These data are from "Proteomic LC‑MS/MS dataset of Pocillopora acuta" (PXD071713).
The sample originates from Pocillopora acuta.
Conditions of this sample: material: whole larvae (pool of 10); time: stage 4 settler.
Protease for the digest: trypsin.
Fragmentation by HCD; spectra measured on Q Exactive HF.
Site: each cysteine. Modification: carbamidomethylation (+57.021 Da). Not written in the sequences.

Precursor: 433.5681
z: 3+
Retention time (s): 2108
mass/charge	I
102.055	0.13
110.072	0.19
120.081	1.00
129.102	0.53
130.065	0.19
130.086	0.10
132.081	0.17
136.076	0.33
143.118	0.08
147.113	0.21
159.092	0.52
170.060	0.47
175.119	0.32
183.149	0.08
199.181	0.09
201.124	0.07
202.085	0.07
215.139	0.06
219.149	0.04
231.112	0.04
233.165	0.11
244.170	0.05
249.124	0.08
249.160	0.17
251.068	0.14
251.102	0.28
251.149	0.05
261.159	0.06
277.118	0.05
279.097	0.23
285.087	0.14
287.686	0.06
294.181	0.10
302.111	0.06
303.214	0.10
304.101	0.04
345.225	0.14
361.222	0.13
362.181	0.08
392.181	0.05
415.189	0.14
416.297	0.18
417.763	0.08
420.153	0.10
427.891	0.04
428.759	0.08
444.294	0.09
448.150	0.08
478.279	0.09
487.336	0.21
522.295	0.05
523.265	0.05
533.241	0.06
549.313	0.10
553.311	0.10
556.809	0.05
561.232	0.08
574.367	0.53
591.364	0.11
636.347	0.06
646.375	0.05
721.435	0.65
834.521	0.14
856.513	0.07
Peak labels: y1 at 175.119, y2 at 303.214, y3 at 416.297, y4 at 487.336, y4++ at 244.170, y5 at 574.367, y5++ at 287.686, y6 at 721.435, y6++ at 361.222, y7 at 834.521, y7++ at 417.763, y9++ at 556.809, b2 at 302.111, precursor-NH3+++ at 427.891, IF-CO internal at 233.165, DY-CO internal at 251.102, IF internal at 261.159, DY internal at 279.097, DYI internal at 392.181, immonium F at 120.081, immonium Y at 136.076, immonium W at 159.092
Interpretation: WDYIFSAIKR 99%
Mods: none
Calculated monoisotopic mass: 1297.6819 Da
Explained intensity: 52%
Bonds covered: 9 of 9
Residues whose order the peaks leave open: none